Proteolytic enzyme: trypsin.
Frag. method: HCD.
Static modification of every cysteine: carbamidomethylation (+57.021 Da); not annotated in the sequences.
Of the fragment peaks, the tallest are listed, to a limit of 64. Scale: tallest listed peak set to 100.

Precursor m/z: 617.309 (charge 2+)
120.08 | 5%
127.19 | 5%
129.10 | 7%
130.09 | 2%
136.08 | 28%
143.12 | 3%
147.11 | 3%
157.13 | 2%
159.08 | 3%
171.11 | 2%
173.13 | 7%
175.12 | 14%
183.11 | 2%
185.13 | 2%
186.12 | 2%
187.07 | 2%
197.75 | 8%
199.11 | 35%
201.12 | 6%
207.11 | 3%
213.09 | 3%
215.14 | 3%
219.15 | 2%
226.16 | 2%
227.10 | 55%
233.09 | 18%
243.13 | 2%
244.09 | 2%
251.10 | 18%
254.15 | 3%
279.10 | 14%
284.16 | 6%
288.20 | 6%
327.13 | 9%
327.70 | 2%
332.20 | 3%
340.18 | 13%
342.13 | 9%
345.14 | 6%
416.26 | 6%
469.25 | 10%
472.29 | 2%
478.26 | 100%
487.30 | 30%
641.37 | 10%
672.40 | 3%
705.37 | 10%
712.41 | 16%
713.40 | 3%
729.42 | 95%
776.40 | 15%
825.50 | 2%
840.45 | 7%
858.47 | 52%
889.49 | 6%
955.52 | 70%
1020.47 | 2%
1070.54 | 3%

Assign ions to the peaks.
175.12 y1, 288.20 y2, 416.26 y3, 487.30 y4, 729.42 y6, 858.47 y7, 955.52 y8, 478.26 y8^2, 1070.54 y9, 279.10 b2, 840.45 y7-H2O, 469.25 y8-H2O^2, 251.10 a2, 199.11 int. PE-CO, 213.09 int. DP, 215.14 int. EL-CO, 227.10 int. PE, 243.13 int. EL, 342.13 int. DPE, 136.08 imm Y

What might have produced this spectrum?
1. YDPELEAQIR 99%

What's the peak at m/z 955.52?
Peak m/z 955.52 -> y8: the last 8 residues (PELEAQIR), charge 1+.

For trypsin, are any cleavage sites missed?
Zero missed sites.

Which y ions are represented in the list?
y1, y2, y3, y4, y6, y7, y8 and y9.